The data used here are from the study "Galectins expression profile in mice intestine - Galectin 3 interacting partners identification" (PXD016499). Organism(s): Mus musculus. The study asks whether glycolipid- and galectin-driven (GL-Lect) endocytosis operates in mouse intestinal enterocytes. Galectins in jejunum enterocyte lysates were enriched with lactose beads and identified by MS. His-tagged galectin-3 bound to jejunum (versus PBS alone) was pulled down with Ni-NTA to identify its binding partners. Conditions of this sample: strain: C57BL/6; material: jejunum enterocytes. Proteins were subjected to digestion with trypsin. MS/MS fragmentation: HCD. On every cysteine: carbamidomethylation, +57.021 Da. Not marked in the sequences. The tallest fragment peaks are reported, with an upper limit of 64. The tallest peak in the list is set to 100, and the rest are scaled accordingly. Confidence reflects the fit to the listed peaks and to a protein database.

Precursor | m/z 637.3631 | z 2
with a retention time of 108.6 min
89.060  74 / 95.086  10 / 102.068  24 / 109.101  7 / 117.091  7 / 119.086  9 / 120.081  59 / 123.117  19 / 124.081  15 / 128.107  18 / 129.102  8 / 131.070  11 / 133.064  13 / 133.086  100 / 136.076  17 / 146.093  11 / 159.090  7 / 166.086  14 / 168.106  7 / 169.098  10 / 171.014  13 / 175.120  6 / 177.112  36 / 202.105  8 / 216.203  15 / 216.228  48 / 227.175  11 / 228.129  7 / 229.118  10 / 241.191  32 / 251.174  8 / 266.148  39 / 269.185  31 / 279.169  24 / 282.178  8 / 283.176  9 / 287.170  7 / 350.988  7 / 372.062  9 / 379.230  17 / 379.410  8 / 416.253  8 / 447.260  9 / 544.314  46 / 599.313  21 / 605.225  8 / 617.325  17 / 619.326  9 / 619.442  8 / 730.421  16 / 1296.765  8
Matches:
1. [Acetyl]-LLFGSGLPPALF, 0.75
Explained peaks:
120.081: F immonium
544.314: y(5)
266.148: int PPA
241.191: a(2)
269.185: b(2)
279.169: y(2)
599.313: b(6)-H2O
128.107: a(1)
617.325: b(6)
730.421: b(7)
166.086: y(1)
447.260: y(4)
416.253: b(3)
251.174: b(2)-H2O